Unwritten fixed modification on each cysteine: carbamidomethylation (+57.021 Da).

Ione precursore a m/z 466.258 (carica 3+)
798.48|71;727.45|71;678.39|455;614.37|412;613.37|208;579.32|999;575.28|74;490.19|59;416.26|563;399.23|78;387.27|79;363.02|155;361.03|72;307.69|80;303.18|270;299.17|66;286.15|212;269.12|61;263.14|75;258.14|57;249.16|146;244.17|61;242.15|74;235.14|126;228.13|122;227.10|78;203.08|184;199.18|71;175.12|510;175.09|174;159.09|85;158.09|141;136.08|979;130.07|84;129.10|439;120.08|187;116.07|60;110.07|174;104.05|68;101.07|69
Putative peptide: LNAYTGVVYLQR (99%)
Modifications: none
Formula: C64H101N17O18
Share of listed intensity explained: 60%
Species: Homo sapiens
Precursor neutral mass: 1395.752 Da
Residues the ladder does not order: L1-N2, Y4-V7
Marked peaks: 579.32 is y4; 136.08 is Imm-Y; 416.26 is y3; 175.12 is y1; 678.39 is y5; 303.18 is y2; 286.15 is y2-NH3; 158.09 is y1-NH3; 235.14 is int(VY-CO); 228.13 is b2; 399.23 is y3-NH3; 263.14 is int(VY); 242.15 is int(LQ); 101.07 is Imm-Q; 299.17 is b3; 258.14 is int(TGV)

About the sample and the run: organism=Homo sapiens. Protein cleavage by trypsin. Spectra were acquired by HCD fragmentation.